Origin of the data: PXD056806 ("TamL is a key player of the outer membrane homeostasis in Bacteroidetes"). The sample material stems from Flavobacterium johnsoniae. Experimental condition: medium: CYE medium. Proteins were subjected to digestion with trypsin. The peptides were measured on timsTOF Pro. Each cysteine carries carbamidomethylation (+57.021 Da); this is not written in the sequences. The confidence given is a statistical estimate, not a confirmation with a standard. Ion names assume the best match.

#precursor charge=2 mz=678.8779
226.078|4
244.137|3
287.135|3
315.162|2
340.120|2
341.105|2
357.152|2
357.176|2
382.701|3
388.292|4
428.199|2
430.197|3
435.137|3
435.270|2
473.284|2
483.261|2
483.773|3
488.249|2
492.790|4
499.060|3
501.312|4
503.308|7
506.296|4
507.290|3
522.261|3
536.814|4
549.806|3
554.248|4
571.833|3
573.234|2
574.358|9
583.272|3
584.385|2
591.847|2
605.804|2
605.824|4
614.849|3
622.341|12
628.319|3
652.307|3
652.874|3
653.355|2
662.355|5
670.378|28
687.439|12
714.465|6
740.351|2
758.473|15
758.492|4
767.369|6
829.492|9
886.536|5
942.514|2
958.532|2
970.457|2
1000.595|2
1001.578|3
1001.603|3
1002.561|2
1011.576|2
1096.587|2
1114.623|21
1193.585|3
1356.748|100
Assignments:
int NNQ: 357.152
b3: 357.176
y3: 388.292
y5: 574.358
b11^2+: 605.824
y11^2+: 622.341
b6-H2O: 652.307
y6: 687.439
y7: 758.473
y8: 886.536
y9: 1000.595
y9 iso1: 1001.603
y10: 1114.623
precursor: 1356.748
Interpretation: IENNQALADKLK
Estimated confidence: very strong
Modifications: none
Molecular formula: C58H101N17O20
Error: +0.3 ppm
Share of listed intensity explained: 52%
Bond coverage: 9 of 11
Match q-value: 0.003
Protein: Dipeptidyl-peptidase-4 (SAMN05444388_101522, A0A1M5GQZ5)
Protein positions: 454-465
Precursor neutral mass: 1355.741 Da
Cleavage: one end was not made by the enzyme
Stretches of unproven order: A8-D9, K10-L11